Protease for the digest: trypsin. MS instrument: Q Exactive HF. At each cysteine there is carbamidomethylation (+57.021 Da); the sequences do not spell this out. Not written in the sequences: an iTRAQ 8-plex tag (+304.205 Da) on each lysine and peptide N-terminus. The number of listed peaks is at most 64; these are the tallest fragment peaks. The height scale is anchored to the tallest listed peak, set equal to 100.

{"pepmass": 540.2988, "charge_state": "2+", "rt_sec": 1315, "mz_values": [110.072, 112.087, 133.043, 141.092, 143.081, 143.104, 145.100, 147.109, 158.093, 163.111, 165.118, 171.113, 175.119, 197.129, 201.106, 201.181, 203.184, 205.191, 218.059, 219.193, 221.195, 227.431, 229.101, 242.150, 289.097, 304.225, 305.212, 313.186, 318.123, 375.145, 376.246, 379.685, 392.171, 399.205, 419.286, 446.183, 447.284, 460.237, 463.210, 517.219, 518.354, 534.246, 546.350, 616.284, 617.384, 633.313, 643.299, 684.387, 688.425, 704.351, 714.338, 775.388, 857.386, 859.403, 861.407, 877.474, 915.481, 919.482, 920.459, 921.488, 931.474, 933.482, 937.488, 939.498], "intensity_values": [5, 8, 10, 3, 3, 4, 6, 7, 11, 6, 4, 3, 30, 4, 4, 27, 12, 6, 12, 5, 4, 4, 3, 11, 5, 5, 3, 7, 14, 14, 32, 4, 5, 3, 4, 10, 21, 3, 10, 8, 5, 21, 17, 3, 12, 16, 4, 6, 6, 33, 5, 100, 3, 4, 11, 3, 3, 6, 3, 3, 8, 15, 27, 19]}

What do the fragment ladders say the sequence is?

For precursor m/z 540.2988 and charge 2+: neutral mass 1078.583 Da.

y ladder as read from the C-terminus, with water plus a proton (19.018) as the base:
y1 175.119: +156.101 = R
y3 392.171: +217.052 = a gap that fits C(+57.02) + G (order open)
y4 463.210: +71.039 = A
y5 534.246: +71.036 = A
y6 633.313: +99.067 = V
y7 704.351: +71.038 = A
Gap between the last y ion and the whole peptide (MH+): 375.24 = A with the terminal +304.21

Take a proton (1.007) as the start and read the b series from the N-terminus:
b1 376.246: +375.239 = A with the terminal +304.21
b2 447.284: +71.038 = A
b3 546.350: +99.066 = V
b4 617.384: +71.034 = A
b5 688.425: +71.041 = A
Last b ion to MH+ minus water: 373.15 = an open gap

So far the sequence reads AAVAA(217.052 Da)R, with masses in place of the unread parts.

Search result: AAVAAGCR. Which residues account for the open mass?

GC[Carbamidomethyl] accounts for the 217.052 gap (calc. 217.052).
Peptide mass: 1078.586 Da (calculated).

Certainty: 99%
Peak identities: R-17 immonium 112.087, C(cam) immonium 133.043, int. AA 143.081, y1-17 158.093, int. AV 171.113, y1 175.119, int. GC 218.059, int. AVA 242.150, int. AGC 289.097, intact tag 305.212, int. AVAA 313.186, y2-17 318.123, y3-17 375.145, b1 376.246, y3 392.171, a2 419.286, y4-17 446.183, b2 447.284, y4 463.210, y5-17 517.219, a3 518.354, y5 534.246, b3 546.350, y6-17 616.284, b4 617.384, y6 633.313, b5 688.425, y7 704.351